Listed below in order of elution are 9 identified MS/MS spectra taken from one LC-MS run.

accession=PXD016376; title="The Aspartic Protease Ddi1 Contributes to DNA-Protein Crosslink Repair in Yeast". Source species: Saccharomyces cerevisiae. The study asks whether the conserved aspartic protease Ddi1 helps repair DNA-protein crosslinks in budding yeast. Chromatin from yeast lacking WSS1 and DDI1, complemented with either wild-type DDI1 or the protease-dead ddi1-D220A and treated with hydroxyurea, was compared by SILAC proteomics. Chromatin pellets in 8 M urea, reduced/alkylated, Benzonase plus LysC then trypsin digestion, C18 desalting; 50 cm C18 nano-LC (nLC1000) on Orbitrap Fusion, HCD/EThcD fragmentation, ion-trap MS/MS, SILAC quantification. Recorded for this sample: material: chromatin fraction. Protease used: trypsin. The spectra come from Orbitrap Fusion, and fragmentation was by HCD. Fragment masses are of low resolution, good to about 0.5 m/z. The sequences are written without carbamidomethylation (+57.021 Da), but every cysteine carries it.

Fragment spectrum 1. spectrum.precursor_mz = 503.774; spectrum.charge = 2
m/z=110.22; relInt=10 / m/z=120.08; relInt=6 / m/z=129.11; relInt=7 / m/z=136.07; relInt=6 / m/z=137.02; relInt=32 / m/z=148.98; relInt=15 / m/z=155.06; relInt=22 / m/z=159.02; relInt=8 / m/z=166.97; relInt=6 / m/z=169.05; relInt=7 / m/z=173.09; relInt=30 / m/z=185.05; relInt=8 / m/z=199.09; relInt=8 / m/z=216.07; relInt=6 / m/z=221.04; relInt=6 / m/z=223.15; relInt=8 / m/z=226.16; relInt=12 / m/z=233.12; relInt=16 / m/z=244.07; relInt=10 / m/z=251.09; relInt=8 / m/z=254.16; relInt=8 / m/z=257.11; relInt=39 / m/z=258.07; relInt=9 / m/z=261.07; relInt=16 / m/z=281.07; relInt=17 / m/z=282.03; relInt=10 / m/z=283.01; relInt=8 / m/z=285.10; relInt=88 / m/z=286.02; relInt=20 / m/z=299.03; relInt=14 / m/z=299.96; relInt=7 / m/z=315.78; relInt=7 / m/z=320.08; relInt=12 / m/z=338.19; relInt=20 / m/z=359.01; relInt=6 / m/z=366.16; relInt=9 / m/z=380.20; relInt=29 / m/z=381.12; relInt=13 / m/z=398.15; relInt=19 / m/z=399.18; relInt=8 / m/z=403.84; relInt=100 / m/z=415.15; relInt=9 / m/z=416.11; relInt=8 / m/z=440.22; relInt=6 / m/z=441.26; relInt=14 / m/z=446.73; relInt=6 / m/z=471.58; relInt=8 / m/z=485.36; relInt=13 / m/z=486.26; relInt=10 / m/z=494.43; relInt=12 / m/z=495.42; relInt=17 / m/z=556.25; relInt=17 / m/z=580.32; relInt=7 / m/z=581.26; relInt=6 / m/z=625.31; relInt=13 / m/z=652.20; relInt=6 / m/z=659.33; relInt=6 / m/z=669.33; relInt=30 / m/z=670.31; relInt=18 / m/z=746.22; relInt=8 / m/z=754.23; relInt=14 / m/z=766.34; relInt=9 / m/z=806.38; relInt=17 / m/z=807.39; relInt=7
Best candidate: SLHLDSQAK[Label:13C(6)15N(2)]
Conf.: 0.99
Other contenders: -
Peak labels: 137.02 [y1-H2O], 155.06 [y1], 173.09 [a2], 221.04 [y4^2], 226.16 [y2], 320.08 [b3-H2O], 338.19 [b3], 403.84 [y7^2], 441.26 [y4], 556.25 [y5], 625.31 [a6], 669.33 [y6], 806.38 [y7], 807.39 [y7 M+1]

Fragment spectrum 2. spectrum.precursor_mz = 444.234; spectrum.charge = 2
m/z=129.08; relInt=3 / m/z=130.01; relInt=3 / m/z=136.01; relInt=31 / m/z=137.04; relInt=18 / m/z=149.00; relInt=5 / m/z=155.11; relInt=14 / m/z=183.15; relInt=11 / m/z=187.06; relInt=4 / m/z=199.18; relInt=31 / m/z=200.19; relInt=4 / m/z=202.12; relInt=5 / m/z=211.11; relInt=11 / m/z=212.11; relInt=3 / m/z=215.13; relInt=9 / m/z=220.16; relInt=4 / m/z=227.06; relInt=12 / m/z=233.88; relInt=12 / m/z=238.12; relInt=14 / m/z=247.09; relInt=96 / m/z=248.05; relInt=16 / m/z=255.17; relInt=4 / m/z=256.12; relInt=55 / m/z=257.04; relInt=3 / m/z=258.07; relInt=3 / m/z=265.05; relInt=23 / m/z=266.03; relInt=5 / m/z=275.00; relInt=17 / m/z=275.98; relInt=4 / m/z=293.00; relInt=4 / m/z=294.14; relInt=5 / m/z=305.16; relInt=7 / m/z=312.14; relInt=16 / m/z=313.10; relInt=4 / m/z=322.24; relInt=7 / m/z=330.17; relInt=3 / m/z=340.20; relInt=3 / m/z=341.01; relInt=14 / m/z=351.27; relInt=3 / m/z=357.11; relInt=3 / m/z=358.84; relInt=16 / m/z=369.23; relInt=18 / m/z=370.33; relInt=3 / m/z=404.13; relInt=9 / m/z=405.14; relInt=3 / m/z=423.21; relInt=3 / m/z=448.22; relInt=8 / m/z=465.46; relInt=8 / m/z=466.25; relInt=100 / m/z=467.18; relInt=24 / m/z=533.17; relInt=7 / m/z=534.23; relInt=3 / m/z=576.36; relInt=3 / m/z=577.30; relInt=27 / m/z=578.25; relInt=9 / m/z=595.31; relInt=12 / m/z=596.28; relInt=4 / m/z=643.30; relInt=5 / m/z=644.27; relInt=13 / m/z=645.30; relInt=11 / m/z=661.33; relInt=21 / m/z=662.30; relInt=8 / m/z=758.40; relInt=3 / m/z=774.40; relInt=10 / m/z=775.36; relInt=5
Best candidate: EYEPLTK[Label:13C(6)15N(2)]
Conf.: 0.99
Other contenders: -
Peak labels: 136.01 [imm Y], 155.11 [y1], 233.88 [y4^2], 238.12 [y2-H2O], 256.12 [y2], 265.05 [a2], 275.00 [b2-H2O], 293.00 [b2], 351.27 [y3-H2O], 369.23 [y3], 370.33 [y3 M+1], 404.13 [b3-H2O], 448.22 [y4-H2O], 466.25 [y4], 467.18 [y4 M+1], 577.30 [y5-H2O], 595.31 [y5], 596.28 [y5 M+1], 758.40 [y6]

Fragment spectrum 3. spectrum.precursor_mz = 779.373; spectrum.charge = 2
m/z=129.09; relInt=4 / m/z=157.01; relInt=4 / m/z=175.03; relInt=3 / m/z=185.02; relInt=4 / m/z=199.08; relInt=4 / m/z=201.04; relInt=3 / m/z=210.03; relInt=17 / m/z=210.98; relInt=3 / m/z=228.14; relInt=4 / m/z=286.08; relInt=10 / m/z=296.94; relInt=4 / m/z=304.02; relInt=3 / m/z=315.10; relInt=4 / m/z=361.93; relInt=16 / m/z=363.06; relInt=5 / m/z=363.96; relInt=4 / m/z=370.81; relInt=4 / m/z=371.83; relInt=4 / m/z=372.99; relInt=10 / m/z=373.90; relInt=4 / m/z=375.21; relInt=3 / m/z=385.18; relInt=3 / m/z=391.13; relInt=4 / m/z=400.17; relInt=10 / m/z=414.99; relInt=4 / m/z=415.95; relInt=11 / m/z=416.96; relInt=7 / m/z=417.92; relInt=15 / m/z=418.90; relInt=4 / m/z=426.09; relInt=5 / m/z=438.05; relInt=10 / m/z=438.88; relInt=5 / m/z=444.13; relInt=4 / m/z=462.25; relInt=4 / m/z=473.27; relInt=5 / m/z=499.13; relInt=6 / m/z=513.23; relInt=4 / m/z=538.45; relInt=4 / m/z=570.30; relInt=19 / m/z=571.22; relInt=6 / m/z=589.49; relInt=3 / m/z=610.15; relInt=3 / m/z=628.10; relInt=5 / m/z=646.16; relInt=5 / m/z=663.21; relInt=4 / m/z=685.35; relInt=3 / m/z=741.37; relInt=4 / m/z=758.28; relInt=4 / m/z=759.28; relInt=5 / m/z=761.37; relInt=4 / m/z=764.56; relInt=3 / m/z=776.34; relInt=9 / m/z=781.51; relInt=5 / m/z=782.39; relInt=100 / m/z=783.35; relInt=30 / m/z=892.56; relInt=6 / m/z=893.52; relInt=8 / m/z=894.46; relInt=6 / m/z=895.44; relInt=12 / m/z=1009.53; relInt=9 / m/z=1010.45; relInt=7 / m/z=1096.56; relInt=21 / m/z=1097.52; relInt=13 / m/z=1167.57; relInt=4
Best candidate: SSESASNIPDAVNTR[Label:13C(6)15N(4)]
Conf.: 0.99
Other contenders: -
Peak labels: 157.01 [b2-H2O], 175.03 [b2], 185.02 [y1], 286.08 [b3-H2O or y2], 304.02 [b3], 372.99 [b4-H2O], 391.13 [b4], 400.17 [y3], 444.13 [b5-H2O], 462.25 [b5], 499.13 [y4], 570.30 [y5], 571.22 [y5 M+1], 646.16 [b7-NH3], 663.21 [b7], 685.35 [y6], 758.28 [b8-H2O], 759.28 [b8-NH3], 776.34 [b8], 782.39 [y7], 783.35 [y7 M+1], 895.44 [y8], 1009.53 [y9], 1010.45 [y9 M+1], 1096.56 [y10], 1097.52 [y10 M+1], 1167.57 [y11]

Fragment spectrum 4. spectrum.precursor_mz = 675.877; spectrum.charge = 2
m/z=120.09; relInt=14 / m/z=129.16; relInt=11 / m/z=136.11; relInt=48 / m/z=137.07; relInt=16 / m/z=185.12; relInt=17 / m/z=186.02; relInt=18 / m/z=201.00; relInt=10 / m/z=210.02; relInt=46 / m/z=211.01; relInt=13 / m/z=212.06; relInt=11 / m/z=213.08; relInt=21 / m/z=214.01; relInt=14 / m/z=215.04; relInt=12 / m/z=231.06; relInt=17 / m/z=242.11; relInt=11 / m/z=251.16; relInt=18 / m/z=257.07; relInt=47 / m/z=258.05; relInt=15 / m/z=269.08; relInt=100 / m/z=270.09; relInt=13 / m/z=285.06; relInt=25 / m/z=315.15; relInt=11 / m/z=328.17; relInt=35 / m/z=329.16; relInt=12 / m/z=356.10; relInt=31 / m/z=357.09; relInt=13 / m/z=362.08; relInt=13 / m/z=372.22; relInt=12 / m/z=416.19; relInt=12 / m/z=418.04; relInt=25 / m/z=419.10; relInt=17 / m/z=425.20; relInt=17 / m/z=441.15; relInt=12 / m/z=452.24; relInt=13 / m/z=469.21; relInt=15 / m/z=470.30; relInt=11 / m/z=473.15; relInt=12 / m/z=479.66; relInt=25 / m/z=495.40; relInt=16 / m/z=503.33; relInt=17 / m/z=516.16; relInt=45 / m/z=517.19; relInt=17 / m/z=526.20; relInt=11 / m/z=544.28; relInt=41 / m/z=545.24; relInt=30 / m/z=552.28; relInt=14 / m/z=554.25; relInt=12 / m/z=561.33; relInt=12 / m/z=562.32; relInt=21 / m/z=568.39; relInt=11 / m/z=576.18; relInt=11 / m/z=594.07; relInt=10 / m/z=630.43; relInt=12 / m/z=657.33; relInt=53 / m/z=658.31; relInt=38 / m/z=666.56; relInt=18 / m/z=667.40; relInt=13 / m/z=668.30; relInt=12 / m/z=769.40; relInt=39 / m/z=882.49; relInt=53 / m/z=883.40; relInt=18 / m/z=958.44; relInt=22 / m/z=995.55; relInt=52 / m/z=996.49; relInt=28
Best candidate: AANVLITNEGNVK[Label:13C(6)15N(2)]
Conf.: 0.98
Other contenders: -
Peak labels: 257.07 [b3], 328.17 [a4], 356.10 [b4], 425.20 [y4], 452.24 [b5-NH3], 469.21 [b5], 554.25 [y5], 668.30 [y6], 769.40 [y7], 882.49 [y8], 883.40 [y8 M+1], 995.55 [y9], 996.49 [y9 M+1]

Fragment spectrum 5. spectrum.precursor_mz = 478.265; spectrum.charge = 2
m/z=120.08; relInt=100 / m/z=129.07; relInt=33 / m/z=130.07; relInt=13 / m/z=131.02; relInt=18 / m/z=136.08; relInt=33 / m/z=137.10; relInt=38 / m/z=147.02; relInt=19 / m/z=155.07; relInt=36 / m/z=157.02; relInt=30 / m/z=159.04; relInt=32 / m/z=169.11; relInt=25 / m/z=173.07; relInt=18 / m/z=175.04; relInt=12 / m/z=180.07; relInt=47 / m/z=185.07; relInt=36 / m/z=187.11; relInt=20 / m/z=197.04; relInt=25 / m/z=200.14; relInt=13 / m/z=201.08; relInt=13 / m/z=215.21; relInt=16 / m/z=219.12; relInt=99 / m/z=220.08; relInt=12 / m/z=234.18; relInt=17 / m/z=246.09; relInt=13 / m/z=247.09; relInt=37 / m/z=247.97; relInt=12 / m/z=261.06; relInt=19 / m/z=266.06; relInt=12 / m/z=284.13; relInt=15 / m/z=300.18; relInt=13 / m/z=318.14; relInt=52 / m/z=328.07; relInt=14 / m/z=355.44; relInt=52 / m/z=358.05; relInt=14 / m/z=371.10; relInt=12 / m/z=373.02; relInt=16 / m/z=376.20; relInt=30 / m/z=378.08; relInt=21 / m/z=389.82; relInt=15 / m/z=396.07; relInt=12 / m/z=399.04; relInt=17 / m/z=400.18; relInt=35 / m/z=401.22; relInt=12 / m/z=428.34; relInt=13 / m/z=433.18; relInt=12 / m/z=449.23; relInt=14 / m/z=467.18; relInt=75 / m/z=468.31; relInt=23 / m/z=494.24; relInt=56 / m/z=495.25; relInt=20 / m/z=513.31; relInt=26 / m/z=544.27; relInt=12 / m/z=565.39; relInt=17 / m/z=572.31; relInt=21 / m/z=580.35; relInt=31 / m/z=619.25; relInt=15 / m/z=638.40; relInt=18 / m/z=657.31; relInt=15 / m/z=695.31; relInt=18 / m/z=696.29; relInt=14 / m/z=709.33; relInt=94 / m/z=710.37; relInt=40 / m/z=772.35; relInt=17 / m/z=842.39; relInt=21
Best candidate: FVEIPANR[Label:13C(6)15N(4)]
Conf.: 0.98
Other contenders: -
Peak labels: 185.07 [y1], 219.12 [a2], 234.18 [y4^2], 247.09 [b2], 355.44 [y6^2], 358.05 [b3-H2O], 376.20 [b3], 467.18 [y4], 468.31 [y4 M+1], 580.35 [y5], 657.31 [b6], 709.33 [y6], 710.37 [y6 M+1]

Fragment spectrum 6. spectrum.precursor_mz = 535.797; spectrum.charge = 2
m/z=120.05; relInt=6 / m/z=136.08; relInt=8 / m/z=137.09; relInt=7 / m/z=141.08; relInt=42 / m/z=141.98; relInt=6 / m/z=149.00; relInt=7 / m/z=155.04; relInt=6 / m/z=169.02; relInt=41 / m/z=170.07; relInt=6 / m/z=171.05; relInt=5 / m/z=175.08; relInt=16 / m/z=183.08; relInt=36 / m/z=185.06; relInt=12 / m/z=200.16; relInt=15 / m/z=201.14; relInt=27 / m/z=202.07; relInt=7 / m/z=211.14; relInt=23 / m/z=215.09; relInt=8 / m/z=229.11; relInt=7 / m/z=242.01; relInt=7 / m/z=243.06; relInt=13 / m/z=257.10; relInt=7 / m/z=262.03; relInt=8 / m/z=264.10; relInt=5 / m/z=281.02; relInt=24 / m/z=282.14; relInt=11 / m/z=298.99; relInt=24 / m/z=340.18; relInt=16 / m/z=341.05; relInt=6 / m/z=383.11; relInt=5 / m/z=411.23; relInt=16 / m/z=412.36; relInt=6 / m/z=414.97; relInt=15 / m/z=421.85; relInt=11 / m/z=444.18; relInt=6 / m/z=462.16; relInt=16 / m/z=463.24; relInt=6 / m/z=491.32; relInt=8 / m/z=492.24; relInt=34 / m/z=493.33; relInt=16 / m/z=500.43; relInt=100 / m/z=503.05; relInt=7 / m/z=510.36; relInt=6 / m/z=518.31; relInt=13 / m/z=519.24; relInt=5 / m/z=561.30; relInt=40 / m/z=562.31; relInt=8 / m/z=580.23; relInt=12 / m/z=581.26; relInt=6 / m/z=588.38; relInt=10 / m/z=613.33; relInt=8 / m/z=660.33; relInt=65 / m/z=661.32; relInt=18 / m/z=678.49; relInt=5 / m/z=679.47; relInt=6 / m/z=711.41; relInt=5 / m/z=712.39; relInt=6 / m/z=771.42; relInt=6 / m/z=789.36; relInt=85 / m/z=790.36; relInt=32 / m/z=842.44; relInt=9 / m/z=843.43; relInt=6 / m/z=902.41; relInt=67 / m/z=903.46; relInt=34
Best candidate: APLEVVNYR[Label:13C(6)15N(4)]
Conf.: 0.99
Other contenders: -
Peak labels: 136.08 [imm Y], 141.08 [a2], 169.02 [b2], 185.06 [y1], 264.10 [b3-H2O], 281.02 [y4^2], 282.14 [b3], 411.23 [b4], 412.36 [b4 M+1], 444.18 [y3-H2O], 462.16 [y3], 463.24 [y3 M+1], 492.24 [b5-H2O], 500.43 [y8^2], 510.36 [b5], 561.30 [y4], 562.31 [y4 M+1], 660.33 [y5], 661.32 [y5 M+1], 771.42 [y6-H2O], 789.36 [y6], 790.36 [y6 M+1], 902.41 [y7], 903.46 [y7 M+1]

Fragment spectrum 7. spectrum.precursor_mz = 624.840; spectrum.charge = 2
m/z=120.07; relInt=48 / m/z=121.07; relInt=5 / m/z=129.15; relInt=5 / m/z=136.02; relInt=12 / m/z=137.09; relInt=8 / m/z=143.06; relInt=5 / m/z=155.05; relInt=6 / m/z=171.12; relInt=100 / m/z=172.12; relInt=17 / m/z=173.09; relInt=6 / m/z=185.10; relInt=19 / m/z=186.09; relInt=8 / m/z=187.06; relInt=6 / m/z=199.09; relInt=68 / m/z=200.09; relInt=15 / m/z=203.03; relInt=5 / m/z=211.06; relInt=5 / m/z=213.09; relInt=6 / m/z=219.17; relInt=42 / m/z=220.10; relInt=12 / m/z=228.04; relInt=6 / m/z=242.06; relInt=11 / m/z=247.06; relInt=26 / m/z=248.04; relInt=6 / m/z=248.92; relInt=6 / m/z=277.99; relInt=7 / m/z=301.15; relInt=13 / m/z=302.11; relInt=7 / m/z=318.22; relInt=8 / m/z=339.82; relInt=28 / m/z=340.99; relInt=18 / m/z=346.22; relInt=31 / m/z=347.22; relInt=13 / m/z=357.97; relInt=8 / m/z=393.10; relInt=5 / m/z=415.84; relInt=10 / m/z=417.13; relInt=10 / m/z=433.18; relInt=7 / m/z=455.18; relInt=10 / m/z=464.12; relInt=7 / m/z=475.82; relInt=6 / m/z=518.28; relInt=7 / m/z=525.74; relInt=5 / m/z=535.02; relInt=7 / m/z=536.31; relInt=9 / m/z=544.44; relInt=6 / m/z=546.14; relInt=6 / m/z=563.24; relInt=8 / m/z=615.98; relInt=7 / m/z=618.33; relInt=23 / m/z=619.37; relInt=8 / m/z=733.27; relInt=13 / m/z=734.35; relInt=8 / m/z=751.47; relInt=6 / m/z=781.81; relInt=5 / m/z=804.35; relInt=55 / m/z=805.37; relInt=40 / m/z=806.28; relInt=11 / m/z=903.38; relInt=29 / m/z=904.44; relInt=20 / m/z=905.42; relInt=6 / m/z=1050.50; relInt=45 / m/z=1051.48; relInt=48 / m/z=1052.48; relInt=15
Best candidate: VVFVADYNVSK[Label:13C(6)15N(2)]
Conf.: 0.99
Other contenders: -
Peak labels: 120.07 [imm F], 136.02 [imm Y], 155.05 [y1], 171.12 [a2], 199.09 [b2], 242.06 [y2], 318.22 [a3], 346.22 [b3], 455.18 [y4], 525.74 [y9^2], 615.98 [parent-H2O^2], 618.33 [y5], 619.37 [y5 M+1], 733.27 [y6], 734.35 [y6 M+1], 804.35 [y7], 903.38 [y8], 904.44 [y8 M+1], 1050.50 [y9]

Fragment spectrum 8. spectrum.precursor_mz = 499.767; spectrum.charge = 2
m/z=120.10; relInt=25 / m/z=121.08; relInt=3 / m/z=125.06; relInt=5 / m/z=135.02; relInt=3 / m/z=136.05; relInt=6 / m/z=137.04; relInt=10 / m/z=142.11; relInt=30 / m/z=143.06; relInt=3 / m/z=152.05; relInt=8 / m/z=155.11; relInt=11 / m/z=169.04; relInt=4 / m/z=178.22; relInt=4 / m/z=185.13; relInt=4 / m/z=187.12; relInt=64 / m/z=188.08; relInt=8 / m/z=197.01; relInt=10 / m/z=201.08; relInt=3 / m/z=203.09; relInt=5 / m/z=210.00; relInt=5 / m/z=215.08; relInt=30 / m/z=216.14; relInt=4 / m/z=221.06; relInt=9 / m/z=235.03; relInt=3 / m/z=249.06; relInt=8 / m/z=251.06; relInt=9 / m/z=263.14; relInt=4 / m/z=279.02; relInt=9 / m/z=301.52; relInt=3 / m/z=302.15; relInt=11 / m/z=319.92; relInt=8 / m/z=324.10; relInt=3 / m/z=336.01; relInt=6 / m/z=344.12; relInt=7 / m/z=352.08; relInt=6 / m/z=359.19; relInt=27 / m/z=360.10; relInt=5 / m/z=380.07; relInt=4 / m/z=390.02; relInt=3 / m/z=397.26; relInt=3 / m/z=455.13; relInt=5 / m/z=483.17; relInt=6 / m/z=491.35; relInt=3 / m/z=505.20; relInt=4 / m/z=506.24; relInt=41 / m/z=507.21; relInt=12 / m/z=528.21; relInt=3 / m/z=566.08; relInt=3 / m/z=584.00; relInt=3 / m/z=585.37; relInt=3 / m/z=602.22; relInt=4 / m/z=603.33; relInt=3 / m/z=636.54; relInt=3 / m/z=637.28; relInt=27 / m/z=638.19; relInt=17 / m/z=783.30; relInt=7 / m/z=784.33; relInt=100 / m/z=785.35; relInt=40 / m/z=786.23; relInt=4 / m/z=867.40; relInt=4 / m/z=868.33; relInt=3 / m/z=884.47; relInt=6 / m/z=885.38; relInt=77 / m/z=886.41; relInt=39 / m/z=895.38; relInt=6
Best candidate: ITFMFGFK[Label:13C(6)15N(2)]
Conf.: 0.99
Other contenders: -
Peak labels: 120.10 [imm F], 137.04 [y1-H2O], 155.11 [y1], 187.12 [a2], 197.01 [b2-H2O], 215.08 [b2], 302.15 [y2], 344.12 [b3-H2O], 359.19 [y3], 360.10 [y3 M+1], 506.24 [y4], 507.21 [y4 M+1], 637.28 [y5], 784.33 [y6], 785.35 [y6 M+1], 867.40 [y7-H2O], 885.38 [y7], 886.41 [y7 M+1]

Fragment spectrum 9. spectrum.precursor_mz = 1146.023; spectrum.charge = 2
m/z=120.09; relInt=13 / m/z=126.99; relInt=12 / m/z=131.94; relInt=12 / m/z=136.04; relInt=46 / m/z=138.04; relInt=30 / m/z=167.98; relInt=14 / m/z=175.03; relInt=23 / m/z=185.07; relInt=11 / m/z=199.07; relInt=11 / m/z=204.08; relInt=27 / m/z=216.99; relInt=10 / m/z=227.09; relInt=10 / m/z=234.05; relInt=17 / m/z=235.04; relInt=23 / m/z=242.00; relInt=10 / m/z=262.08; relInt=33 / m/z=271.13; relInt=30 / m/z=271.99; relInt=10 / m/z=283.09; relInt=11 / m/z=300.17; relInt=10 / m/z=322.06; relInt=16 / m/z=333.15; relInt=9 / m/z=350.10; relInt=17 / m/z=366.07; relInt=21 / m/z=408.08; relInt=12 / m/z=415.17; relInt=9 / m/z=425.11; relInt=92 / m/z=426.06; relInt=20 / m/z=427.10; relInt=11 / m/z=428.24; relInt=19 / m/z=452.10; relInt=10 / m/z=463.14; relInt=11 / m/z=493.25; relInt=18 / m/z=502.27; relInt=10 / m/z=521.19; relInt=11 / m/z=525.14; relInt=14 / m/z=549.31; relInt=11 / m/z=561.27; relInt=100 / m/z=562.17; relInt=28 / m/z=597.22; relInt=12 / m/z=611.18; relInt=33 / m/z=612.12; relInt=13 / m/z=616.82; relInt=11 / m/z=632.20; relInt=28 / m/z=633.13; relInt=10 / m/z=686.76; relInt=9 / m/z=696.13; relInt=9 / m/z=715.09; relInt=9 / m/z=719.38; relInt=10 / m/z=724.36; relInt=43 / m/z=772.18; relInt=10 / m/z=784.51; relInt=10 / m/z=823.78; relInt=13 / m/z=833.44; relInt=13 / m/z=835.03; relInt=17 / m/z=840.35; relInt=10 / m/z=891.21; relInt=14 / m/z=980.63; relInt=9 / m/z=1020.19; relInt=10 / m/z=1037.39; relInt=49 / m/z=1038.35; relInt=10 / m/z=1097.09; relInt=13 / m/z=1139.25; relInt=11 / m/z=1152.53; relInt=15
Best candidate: NFYWLQADTN[Deamidated]GFNSAPSTTR
Conf.: 0.99
Other contenders: -
Peak labels: 120.09 [imm F], 136.04 [imm Y], 175.03 [y1], 234.05 [a2], 262.08 [b2], 408.08 [b3-NH3], 425.11 [b3], 426.06 [b3 M+1], 561.27 [y5], 562.17 [y5 M+1], 611.18 [b4], 612.12 [b4 M+1], 632.20 [y6], 633.13 [y6 M+1], 719.38 [y7], 724.36 [b5], 784.51 [y15^2], 833.44 [y8], 1037.39 [y10], 1152.53 [y11]